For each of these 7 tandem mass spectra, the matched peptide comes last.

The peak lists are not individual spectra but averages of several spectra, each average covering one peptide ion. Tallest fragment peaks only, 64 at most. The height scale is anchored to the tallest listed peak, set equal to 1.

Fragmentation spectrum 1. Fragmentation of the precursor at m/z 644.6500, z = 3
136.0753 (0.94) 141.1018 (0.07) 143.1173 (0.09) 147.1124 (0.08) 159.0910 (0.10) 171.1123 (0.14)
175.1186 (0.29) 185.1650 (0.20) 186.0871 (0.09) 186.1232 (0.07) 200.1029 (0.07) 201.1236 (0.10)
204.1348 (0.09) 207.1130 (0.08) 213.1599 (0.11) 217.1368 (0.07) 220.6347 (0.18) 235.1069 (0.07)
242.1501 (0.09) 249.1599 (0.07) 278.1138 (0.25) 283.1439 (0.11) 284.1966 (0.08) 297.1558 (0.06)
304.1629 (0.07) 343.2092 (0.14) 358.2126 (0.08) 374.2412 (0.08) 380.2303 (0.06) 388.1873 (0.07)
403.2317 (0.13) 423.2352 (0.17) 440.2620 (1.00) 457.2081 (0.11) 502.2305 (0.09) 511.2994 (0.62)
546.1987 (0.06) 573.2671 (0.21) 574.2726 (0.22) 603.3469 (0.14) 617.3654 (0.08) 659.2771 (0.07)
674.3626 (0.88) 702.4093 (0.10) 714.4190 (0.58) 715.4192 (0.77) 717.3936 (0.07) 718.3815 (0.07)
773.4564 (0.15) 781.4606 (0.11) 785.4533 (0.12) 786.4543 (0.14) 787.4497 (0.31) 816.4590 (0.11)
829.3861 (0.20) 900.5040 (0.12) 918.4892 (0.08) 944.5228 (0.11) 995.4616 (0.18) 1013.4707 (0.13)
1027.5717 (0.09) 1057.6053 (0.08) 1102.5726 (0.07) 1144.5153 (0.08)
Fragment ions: immonium Y = 136.0753, a2 = 143.1173, b2 = 171.1123, y1 = 175.1186, QG internal = 186.0871, YA-CO internal = 207.1130, y4(2+) = 220.6347, YA internal = 235.1069, LQ internal = 242.1501, b3 = 284.1966, y3 = 343.2092, y4-NH3 = 423.2352, y4 = 440.2620, y5 = 511.2994, y6 = 674.3626, y7 = 787.4497, y8 = 918.4892, y10 = 1102.5726
Top candidate: VALQGN[Deamidated]MDPSMLYAPPAR, probability 0.99
Cleavages seen: 10 of 17

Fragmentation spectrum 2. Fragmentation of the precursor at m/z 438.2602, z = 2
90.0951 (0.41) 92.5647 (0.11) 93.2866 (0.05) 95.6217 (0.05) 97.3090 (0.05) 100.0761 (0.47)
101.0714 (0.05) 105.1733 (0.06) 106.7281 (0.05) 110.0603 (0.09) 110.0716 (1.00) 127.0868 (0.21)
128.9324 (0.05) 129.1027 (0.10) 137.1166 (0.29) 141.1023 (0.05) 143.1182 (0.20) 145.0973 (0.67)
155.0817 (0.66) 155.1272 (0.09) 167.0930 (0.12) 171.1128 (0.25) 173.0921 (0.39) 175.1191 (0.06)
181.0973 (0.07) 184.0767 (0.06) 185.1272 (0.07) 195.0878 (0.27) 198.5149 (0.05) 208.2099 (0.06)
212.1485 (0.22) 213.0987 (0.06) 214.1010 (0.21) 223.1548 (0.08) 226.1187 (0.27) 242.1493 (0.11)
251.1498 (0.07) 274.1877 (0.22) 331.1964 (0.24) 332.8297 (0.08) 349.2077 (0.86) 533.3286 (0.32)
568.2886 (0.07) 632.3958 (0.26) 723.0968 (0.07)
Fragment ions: y1 = 175.1191, b3-H2O = 226.1187, y2 = 274.1877, y4 = 533.3286, y5 = 632.3958
Top candidate: VSGVKMVR, probability 0.90
Cleavages seen: 4 of 7

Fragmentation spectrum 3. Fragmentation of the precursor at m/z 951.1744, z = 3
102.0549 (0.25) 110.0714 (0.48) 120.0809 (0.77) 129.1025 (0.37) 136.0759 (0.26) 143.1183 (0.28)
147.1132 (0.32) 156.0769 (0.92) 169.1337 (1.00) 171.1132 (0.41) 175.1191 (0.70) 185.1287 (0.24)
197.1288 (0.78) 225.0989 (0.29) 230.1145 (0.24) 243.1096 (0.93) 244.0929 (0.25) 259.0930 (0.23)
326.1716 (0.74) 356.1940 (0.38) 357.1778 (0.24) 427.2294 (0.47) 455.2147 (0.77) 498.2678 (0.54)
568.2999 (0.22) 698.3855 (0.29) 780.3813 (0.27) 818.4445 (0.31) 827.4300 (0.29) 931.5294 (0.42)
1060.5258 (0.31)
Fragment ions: immonium E = 102.0549, immonium H = 110.0714, immonium F = 120.0809, a2 = 143.1183, y1 = 156.0769, PV-CO internal = 169.1337, b2 = 171.1132, AL internal = 185.1287, PV internal = 197.1288, y2-H2O = 225.0989, TQ internal = 230.1145, y2 = 243.1096, EN internal = 244.0929, EE internal = 259.0930, PVE internal = 326.1716, y3 = 356.1940, LEN internal = 357.1778, y4 = 427.2294, PVEE internal = 455.2147, y5 = 498.2678, PVEEI internal = 568.2999, y7 = 698.3855, b8 = 818.4445, y8 = 827.4300, b9 = 931.5294
Top candidate: VAFGTLTQLVLENAPVEEIETVAALSH, probability 0.90
Cleavages seen: 10 of 26

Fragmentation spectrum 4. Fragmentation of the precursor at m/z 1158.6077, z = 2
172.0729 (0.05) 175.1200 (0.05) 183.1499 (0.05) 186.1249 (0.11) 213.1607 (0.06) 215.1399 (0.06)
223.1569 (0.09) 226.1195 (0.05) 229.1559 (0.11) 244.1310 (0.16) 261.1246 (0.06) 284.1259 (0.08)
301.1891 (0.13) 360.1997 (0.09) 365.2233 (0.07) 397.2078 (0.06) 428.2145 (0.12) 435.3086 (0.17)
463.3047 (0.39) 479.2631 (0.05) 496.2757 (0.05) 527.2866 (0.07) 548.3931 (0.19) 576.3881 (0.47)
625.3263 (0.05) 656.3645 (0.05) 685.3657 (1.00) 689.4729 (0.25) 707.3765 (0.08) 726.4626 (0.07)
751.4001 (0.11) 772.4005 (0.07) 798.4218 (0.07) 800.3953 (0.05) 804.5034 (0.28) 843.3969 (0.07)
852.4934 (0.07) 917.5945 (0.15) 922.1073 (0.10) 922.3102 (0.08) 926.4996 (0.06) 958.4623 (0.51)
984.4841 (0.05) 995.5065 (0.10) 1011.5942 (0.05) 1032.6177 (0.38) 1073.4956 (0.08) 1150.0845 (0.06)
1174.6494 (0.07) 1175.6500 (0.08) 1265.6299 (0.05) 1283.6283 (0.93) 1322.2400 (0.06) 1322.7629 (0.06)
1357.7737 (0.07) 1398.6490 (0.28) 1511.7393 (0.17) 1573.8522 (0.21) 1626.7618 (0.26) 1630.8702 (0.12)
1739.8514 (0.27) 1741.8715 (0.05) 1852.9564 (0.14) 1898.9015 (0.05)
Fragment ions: y1 = 175.1200, b2 = 213.1607, a4 = 435.3086, b4 = 463.3047, HLID internal = 479.2631, a5 = 548.3931, b5 = 576.3881, b6 = 689.4729, b7 = 804.5034, b8 = 917.5945, b9 = 1032.6177, precursor-NH3(2+) = 1150.0845, b12 = 1357.7737, b15 = 1630.8702
Top candidate: VLLHLIDIDPIDGTDPVEN[Deamidated]AR, probability 0.98
Cleavages seen: 10 of 20

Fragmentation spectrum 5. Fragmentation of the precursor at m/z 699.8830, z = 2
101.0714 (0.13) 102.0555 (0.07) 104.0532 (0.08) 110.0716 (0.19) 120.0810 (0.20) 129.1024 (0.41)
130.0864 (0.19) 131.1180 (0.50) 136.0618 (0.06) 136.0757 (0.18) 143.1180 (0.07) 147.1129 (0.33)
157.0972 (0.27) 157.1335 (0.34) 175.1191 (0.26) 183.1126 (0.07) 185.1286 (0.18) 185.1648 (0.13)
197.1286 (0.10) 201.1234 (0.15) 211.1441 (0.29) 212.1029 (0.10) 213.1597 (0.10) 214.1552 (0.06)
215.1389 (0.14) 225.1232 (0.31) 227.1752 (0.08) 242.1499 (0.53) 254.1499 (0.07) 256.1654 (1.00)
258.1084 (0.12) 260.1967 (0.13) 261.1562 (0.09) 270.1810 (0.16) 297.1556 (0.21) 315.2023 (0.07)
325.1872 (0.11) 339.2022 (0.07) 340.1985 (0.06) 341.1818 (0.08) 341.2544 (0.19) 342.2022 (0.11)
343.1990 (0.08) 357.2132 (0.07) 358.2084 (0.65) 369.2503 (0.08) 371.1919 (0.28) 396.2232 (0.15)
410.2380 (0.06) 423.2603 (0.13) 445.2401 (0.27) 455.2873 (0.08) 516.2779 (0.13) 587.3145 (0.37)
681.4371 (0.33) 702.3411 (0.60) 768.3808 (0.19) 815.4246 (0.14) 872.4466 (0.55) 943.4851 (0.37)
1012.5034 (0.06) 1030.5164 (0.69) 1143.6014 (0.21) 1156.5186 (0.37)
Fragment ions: a2 = 129.1024, y1-NH3 = 130.0864, y1 = 147.1129, b2 = 157.0972, LS-H2O internal = 183.1126, VL-CO internal = 185.1648, LS internal = 201.1234, PN internal = 212.1029, VL internal = 213.1597, AGI internal = 242.1499, b3 = 256.1654, N[Deamidated]AA internal = 258.1084, y2 = 261.1562, GVL internal = 270.1810, y3-H2O = 340.1985, y3-NH3 = 341.1818, a4 = 341.2544, GVLS internal = 357.2132, y3 = 358.2084, b4 = 369.2503, IN[Deamidated]AA internal = 371.1919, y4 = 445.2401, y5 = 516.2779, y6 = 587.3145, y7 = 702.3411, y8 = 815.4246, y9 = 872.4466, y10 = 943.4851, y11-H2O = 1012.5034, y11 = 1030.5164, y12 = 1143.6014
Top candidate: VGVLSAGIN[Deamidated]AASPNK, probability 0.99
Cleavages seen: 13 of 14

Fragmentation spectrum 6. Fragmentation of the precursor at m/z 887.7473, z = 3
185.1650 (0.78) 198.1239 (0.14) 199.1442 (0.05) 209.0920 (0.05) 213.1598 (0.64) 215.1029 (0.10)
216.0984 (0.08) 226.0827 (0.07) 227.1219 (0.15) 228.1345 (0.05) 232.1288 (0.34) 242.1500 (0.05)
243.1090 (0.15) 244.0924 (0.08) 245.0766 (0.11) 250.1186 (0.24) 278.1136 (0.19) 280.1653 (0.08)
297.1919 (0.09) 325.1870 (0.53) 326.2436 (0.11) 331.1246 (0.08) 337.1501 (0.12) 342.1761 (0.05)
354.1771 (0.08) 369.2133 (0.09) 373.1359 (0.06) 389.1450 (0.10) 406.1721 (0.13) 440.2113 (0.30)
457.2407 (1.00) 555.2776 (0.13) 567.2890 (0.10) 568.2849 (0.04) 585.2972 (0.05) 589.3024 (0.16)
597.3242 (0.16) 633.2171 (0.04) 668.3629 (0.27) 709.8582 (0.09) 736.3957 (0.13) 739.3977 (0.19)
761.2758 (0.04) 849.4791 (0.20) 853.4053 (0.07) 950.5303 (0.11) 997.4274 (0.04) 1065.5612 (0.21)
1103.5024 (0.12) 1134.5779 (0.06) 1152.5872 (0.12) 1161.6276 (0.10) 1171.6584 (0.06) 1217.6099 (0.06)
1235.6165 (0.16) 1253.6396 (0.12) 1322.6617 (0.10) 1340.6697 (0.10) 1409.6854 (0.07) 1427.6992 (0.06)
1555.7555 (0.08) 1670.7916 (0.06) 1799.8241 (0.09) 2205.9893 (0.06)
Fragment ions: a2 = 185.1650, b2 = 213.1598, y2-NH3 = 215.1029, SQ internal = 216.0984, QV internal = 228.1345, y2 = 232.1288, NQ internal = 243.1090, QD internal = 244.0924, DE internal = 245.0766, YN-CO internal = 250.1186, YN internal = 278.1136, PQV internal = 325.1870, b3 = 326.2436, SQD internal = 331.1246, y3-H2O = 342.1761, QPQ internal = 354.1771, QDE internal = 373.1359, YNQ internal = 406.1721, y4-NH3 = 440.2113, y4 = 457.2407, y5 = 585.2972, b7 = 736.3957, b8 = 849.4791, b9 = 950.5303, b10 = 1065.5612, b11-H2O = 1134.5779, b11 = 1152.5872, b12-H2O = 1235.6165, b12 = 1253.6396, b13-H2O = 1322.6617, b13 = 1340.6697, b14-H2O = 1409.6854, b14 = 1427.6992, b15 = 1555.7555, b16 = 1670.7916, b17 = 1799.8241
Top candidate: VILTGDHITDSTSSQDEYNQPQVN, probability 0.99
Cleavages seen: 16 of 23

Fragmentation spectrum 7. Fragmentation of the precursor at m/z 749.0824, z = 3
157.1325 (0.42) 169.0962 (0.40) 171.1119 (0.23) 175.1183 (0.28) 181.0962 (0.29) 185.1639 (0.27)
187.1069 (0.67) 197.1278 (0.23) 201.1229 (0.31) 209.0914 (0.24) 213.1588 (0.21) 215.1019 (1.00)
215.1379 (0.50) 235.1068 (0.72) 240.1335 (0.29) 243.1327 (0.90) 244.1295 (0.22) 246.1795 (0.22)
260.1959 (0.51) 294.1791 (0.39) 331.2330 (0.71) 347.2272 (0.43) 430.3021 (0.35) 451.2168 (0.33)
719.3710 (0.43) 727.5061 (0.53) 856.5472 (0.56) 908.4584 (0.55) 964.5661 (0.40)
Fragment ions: a2 = 187.1069, b2 = 215.1019, y2 = 260.1959, y3 = 331.2330, y4 = 430.3021, y7 = 727.5061, y8 = 856.5472
Top candidate: VDFDADKLKEN[Deamidated]LEALLVALK, probability 0.90
Cleavages seen: 6 of 19

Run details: The analysed material came from Escherichia coli. Fragmentation by HCD.